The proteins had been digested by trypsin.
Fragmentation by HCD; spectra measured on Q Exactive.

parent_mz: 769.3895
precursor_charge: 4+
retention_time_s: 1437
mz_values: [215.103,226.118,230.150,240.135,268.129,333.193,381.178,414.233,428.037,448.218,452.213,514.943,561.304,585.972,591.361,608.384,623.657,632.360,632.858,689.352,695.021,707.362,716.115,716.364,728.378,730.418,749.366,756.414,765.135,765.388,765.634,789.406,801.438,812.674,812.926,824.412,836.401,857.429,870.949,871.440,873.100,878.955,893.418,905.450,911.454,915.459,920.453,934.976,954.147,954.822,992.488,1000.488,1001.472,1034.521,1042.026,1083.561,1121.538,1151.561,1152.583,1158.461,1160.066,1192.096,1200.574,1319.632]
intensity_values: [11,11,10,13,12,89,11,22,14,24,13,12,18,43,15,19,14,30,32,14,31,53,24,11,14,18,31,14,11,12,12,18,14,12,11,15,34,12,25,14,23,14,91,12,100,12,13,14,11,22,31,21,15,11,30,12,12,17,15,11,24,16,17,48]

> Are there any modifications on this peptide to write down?
Negative.

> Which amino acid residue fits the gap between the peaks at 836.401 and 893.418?
Gap: 57.017 | Match: glycine (G) | Residue mass: 57.021

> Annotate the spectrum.
333.193 is y2 +WK, 448.218 is y3 +D, 561.304 is y4 +I, 749.366 is y6 +GM, 836.401 is y7 +S, 893.418 is y8 +G, 992.488 is y9 +V, 1121.538 is y10 +E, 1319.632 is y12 +PT, 1160.066 is y20++, 911.454 is y24+++, 954.147 is y25+++ +K, 215.103 is b2 +DV, 585.972 is b15+++, 1042.026 is b18++ +PTE, 695.021 is b18+++, 1192.096 is b22++, 1151.561 is y20-NH3++, 765.135 is precursor-NH3++++, 230.150 is int TK, 414.233 is int KPST, 765.388 is precursor-NH3++++ isotope, 765.634 is precursor-NH3++++ 2nd isotope

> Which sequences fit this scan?
DVKPSTKPNFELRQDPTEVGSGMIDWK (0.99)